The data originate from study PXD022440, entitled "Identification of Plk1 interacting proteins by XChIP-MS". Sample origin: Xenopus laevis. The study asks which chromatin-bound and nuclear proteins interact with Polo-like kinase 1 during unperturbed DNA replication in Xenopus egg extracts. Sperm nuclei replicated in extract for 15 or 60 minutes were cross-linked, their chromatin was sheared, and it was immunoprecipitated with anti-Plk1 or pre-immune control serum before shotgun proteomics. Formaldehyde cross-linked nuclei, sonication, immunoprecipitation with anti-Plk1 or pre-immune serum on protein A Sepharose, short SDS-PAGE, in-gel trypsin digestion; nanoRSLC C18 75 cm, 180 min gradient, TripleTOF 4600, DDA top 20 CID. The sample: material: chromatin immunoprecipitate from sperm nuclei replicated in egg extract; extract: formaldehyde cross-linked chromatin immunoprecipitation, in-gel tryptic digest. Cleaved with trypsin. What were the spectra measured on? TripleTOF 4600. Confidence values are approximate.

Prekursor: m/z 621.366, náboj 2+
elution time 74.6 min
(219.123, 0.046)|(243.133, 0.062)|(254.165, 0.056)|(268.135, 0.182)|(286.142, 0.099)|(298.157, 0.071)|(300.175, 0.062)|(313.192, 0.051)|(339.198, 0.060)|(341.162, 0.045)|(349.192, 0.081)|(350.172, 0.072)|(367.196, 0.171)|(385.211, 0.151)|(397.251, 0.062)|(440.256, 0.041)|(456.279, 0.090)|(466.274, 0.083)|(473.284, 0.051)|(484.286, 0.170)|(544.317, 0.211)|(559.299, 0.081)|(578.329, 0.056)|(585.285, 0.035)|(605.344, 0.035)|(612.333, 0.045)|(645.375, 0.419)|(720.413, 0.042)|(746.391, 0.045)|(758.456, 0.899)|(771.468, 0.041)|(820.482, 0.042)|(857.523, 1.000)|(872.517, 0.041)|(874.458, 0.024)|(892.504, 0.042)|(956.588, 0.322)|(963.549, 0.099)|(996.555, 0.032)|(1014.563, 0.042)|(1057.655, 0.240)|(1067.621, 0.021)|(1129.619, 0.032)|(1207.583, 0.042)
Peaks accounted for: 473.284 [y4]; 544.317 [y5 +A]; 645.375 [y6 +T]; 758.456 [y7 +I]; 857.523 [y8 +V]; 956.588 [y9 +V]; 1057.655 [y10 +T]; 286.142 [b3 +SPT]; 385.211 [b4 +V]; 484.286 [b5 +V]; 1067.621 [b11]; 268.135 [b3-18]; 367.196 [b4-18]; 466.274 [b5-18]; 397.251 [PTVV internal]
Best candidate: SPTVVITAQAVR 99%
Molecular formula: C54H96N16O17
Explained intensity: 73%
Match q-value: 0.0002